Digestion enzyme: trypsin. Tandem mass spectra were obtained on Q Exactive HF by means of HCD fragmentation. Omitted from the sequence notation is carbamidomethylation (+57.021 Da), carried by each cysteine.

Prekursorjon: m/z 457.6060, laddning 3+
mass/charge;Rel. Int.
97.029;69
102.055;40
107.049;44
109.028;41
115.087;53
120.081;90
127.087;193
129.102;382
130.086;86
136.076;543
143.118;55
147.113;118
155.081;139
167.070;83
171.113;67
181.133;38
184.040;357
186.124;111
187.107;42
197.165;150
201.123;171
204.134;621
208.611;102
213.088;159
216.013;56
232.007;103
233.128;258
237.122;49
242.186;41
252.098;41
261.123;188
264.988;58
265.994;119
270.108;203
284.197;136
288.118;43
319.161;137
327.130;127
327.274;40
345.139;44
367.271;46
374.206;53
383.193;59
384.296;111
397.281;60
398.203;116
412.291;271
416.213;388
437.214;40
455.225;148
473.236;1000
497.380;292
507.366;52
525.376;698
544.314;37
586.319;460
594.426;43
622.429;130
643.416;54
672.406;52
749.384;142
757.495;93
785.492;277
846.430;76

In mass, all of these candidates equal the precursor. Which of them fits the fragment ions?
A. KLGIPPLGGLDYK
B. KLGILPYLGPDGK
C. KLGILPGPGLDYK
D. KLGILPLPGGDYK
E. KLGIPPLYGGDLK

B, that is, KLGILPYLGPDGK. Ion matches (b and y): 3 for A, 15 for B, 7 for C, 7 for D and 3 for E.

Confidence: 0.99
What each peak is:
127.087 → internal-GP-CO
129.102 → y1-H2O
130.086 → y1-NH3
136.076 → Y immonium
143.118 → internal-LG-CO
147.113 → y1
155.081 → internal-GP
171.113 → internal-LG
186.124 → y2-H2O
187.107 → y2-NH3
204.134 → y2
208.611 → y4(2+)
213.088 → internal-PD
233.128 → internal-PY-CO
237.122 → y5(2+)
242.186 → b2
261.123 → internal-PY
270.108 → internal-GPD
284.197 → internal-LGI
319.161 → y3
327.130 → internal-GPDG
374.206 → internal-LPY
383.193 → internal-LGPD
384.296 → a4
397.281 → internal-LGIL
398.203 → y4-H2O
412.291 → b4
416.213 → y4
455.225 → y5-H2O
473.236 → y5
497.380 → a5
507.366 → b5-H2O
525.376 → b5
586.319 → y6
622.429 → b6
749.384 → y7
757.495 → a7
785.492 → b7
846.430 → y8